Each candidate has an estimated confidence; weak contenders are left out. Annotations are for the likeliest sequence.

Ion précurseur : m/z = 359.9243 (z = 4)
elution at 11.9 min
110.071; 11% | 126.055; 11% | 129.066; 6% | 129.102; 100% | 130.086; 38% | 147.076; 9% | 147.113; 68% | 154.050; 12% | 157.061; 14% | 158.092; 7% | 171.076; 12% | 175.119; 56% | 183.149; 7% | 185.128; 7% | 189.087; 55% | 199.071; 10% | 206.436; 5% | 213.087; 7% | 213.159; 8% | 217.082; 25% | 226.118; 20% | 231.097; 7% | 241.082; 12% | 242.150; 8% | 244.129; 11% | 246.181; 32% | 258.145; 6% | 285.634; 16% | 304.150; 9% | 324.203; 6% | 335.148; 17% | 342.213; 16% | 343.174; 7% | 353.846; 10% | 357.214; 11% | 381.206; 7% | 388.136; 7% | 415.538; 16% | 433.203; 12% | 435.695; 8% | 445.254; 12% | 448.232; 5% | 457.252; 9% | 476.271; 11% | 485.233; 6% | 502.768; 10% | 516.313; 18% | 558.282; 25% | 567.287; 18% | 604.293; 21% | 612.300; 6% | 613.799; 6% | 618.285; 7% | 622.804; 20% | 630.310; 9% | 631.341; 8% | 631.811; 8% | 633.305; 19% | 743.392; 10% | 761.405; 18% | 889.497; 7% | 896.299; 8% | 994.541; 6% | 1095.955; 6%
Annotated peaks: 129.102 -> y1-H2O | 130.086 -> y1-NH3 | 147.076 -> a2 | 147.113 -> y1 | 157.061 -> b2-H2O | 246.181 -> y2 | 357.214 -> y3-H2O | 381.206 -> y6++ | 388.136 -> int EEE | 445.254 -> y7++ | 502.768 -> y8++ | 558.282 -> y9-H2O++ | 567.287 -> y9++ | 622.804 -> y10-H2O++ | 631.811 -> y10++ | 633.305 -> y5 | 743.392 -> y6-H2O | 761.405 -> y6 | 889.497 -> y7
Putative peptide: SSEEDKKEEEVK
Confidence in the match: very high, 99%
PTMs: none
Chemical formula: C58H97N15O27
Precursor error: +0.2 ppm
Explained intensity: 44%
Protein match: General vesicular transport factor p115 (USO1, O60763)
Position in protein: 631-642
Observed mass: 1435.668 Da

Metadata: Source species: Homo sapiens. Digestion of the proteins employed trypsin. The fragmentation method was HCD.